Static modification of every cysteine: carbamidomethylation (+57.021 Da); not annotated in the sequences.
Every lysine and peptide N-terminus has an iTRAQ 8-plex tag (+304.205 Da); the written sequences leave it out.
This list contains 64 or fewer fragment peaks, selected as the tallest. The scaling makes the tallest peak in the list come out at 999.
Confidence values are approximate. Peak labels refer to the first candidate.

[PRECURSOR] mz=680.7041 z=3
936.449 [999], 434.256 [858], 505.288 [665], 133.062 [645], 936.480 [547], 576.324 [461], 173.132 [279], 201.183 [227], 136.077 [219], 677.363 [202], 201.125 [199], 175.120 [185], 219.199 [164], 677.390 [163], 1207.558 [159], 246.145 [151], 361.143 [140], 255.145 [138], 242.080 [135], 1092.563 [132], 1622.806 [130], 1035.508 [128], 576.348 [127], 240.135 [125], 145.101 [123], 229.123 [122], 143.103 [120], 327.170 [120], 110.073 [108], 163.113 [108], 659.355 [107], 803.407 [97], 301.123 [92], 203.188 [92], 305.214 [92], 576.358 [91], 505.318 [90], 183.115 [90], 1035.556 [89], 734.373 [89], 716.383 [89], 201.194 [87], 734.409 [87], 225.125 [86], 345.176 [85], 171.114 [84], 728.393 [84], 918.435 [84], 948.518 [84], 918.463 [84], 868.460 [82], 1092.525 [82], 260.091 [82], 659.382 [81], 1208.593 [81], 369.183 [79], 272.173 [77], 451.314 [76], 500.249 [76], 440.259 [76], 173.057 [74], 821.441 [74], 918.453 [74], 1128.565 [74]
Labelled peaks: 136.077 imm Y, 175.120 y1+, 255.145 y2-NH3+, 272.173 y2+, 305.214 cleaved tag, 728.393 y6+, 803.407 y13-NH3++, 1128.565 y9-NH3+, 1622.806 y13+
What it could be:
#1 INTYVNFRDEVLPR, 0.90
Formula: C85[13C]7H146N25[15N]O26
Bond coverage: 4 of 13
Order not shown by the fragments: N2-R8, D9-L12

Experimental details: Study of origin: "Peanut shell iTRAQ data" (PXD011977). Organism of origin: Arachis hypogaea. Conditions of this sample: run type: fraction series; material: shell; extract: high-pH reversed-phase peptide fraction; itraq channels: mixed treatment conditions. For digestion, trypsin was used. Analysis was carried out on TripleTOF 5600.